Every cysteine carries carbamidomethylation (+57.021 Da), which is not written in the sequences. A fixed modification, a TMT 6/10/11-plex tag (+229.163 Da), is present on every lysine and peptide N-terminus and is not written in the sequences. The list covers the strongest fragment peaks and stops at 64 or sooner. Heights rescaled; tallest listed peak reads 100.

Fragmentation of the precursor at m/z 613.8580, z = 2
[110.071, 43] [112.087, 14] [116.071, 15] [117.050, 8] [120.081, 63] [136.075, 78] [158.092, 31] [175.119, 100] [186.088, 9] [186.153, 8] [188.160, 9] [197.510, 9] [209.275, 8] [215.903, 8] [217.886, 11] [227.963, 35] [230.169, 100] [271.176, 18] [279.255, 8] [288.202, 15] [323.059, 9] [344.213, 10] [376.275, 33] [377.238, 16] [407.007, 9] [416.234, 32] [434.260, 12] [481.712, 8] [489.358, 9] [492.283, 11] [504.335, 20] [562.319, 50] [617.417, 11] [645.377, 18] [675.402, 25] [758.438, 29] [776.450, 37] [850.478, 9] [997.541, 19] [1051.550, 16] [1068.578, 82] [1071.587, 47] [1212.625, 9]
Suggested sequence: FGQLTYLR
Assignment confidence: 0.99
Mass error: -0.6 ppm | Intensity explained: 55% | Taxon: Drosophila melanogaster | Neutral mass: 1225.701 Da
Identified fragments: 112.087 -> imm R-NH3, 120.081 -> imm F, 136.075 -> imm Y, 158.092 -> y1-NH3, 175.119 -> y1, 186.088 -> int. GQ, 230.169 -> whole tag, 271.176 -> y2-NH3, 288.202 -> y2, 377.238 -> b1, 434.260 -> b2, 562.319 -> b3, 675.402 -> b4, 758.438 -> b5-H2O, 776.450 -> b5, 850.478 -> y7

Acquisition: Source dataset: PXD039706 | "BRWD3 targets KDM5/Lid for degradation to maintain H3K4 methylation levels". Source organism: Drosophila melanogaster. Sample conditions: material: embryos; time: 18-24 h after egg laying; extract: anti-HA immunoprecipitation; mixed conditions: BRWD3-HA IP and Oregon-R control IP, 3 replicates each. Proteolysis: trypsin. Instrument: Orbitrap Fusion, HCD.